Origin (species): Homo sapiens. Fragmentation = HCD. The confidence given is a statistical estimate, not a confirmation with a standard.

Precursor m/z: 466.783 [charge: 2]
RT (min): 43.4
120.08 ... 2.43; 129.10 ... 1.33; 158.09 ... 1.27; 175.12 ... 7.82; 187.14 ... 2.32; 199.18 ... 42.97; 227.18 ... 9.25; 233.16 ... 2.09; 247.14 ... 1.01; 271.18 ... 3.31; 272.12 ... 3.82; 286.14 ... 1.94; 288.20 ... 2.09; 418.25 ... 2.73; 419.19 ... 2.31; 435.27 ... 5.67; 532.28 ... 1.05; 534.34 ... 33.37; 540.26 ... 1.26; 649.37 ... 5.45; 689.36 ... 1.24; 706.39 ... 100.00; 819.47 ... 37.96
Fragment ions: 175.12 = y1; 288.20 = y2; 435.27 = y3; 534.34 = y4; 649.37 = y5; 706.39 = y6; 819.47 = y7; 227.18 = b2; 158.09 = y1-NH3; 271.18 = y2-NH3; 418.25 = y3-NH3; 689.36 = y6-NH3; 199.18 = a2; 247.14 = internal VF; 272.12 = internal GDV; 286.14 = internal LGD; 419.19 = internal GDVF; 120.08 = imm(F)
Peptide candidates:
  ILGDVFIR [high]
Chemical formula: C44H73N11O11 | Theoretical neutral mass: 931.5491 Da | Stretches of unproven order: none